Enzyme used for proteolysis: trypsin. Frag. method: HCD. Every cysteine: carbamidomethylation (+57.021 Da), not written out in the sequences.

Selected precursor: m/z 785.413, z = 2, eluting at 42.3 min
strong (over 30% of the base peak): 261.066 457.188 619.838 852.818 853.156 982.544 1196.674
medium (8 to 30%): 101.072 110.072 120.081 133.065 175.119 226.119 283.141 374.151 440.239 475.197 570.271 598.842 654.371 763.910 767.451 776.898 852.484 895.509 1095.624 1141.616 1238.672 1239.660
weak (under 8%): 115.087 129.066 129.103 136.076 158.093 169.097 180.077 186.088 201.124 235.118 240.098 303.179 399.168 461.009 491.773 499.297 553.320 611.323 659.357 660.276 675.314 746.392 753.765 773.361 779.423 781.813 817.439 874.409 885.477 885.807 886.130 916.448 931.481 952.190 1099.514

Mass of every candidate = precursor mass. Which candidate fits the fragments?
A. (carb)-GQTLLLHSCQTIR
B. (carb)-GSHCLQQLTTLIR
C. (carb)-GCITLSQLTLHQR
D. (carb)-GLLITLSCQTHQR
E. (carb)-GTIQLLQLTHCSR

Option C: (carb)-GCITLSQLTLHQR.

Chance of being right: 99%
Peak annotations: y1 +R (175.119); y2 +Q (303.179); y3 +H (440.239); y4 +L (553.320); y5 +T (654.371); y6 +L (767.451); y7 +Q (895.509); y8 +S (982.544); y8++ (491.773); y9 +L (1095.624); y10 +T (1196.674); y10++ (598.842); b2 +(carb)-GC (261.066); b3 +I (374.151); b4 +T (475.197); b6 +LS (675.314); b8 +QL (916.448); y1-NH3 (158.093); b4-H2O (457.188); b5-H2O (570.271); parent-NH3++ (776.898); int LS (201.124); imm(Q) (101.072); imm(H) (110.072)